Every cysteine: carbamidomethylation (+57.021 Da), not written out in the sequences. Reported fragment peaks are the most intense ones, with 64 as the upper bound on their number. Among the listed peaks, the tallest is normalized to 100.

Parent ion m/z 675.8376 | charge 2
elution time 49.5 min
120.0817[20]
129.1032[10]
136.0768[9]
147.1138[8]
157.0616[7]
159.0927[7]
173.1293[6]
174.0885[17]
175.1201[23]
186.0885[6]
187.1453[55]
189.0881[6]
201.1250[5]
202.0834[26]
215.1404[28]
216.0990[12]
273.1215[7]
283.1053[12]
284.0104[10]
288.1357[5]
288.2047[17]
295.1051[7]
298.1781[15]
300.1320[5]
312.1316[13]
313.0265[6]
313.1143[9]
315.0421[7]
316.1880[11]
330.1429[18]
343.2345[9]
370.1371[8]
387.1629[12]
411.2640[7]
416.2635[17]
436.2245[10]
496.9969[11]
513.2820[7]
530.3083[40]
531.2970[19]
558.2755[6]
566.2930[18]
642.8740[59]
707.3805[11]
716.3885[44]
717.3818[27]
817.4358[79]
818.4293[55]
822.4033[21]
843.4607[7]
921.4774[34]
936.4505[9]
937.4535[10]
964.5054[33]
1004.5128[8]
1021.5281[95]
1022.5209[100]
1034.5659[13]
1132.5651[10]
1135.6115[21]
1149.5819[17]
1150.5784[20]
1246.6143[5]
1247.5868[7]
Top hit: NSQGFTWNQLR
Certainty: almost certain, 99%
Modified residues: none; Cleavages seen: 9 of 10; Protein match: Interleukin-18 receptor accessory protein (IL18RAP, O95256); Species: Homo sapiens; Measured neutral mass: 1349.661 Da; Order not fixed by the main ion series: N1-S2
Marked peaks: y1 (175.1201), y2 (288.2047), y3 (416.2635), y4 (530.3083), y5 (716.3885), y6 (817.4358), y7 (964.5054), y8 (1021.5281), y9 (1149.5819), b2 (202.0834), b3 (330.1429), b4 (387.1629), y4-NH3 (513.2820), y9-NH3 (1132.5651), y9-H2O 2+ (566.2930), b3-H2O (312.1316), b3-NH3 (313.1143), b4-NH3 (370.1371), a2 (174.0885), int QG (186.0885), int SQ (216.0990), int SQG (273.1215), int TW (288.1357), immonium F (120.0817), immonium W (159.0927), y9 M+1 (1150.5784)

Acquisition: Origin (species): Homo sapiens. Peptides were produced with trypsin as the protease. Fragmentation = HCD.